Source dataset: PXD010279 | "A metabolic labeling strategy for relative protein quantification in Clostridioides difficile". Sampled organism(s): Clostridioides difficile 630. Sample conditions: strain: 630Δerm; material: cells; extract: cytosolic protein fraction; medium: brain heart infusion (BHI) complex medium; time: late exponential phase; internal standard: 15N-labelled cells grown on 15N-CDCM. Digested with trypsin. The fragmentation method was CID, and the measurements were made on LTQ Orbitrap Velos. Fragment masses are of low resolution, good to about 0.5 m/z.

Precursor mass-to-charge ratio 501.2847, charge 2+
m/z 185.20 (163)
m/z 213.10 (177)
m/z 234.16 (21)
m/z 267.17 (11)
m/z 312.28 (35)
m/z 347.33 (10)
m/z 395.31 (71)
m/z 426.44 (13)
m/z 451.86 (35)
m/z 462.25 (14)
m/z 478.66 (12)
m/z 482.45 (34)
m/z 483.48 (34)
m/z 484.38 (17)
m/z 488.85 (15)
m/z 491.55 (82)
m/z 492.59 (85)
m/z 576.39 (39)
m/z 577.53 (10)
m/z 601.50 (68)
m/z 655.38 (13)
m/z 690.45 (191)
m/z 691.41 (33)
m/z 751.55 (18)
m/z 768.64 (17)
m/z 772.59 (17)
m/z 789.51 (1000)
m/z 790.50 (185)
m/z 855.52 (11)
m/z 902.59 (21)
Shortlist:
- VIVNNDISK: near certain, 99%
PTMs: none; Elemental formula: C43H76N12O15; Calculated mass: 1000.5553 Da; Precursor error: -0.5 ppm; Intensity explained: 86%; Bond coverage: 7 of 8; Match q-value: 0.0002; Protein match: Cyclopropane-fatty-acyl-phospholipid synthase (cfa, Q18CS1); Protein positions: 41-49; Organism: Clostridioides difficile; Observed mass: 1000.555 Da; Order not fixed by the main ion series: N5-D6
Ions assigned: a2 at 185.20, b2 at 213.10, y2 at 234.16, b3 at 312.28, y3 at 347.33, y7^2 at 395.31, y8^2 at 451.86, prec-H2O^2 at 492.59, y5 at 576.39, y5 isotope at 577.53, b6 at 655.38, y6 at 690.45, y6 isotope at 691.41, y7 at 789.51, y7 isotope at 790.50, b8 at 855.52, y8 at 902.59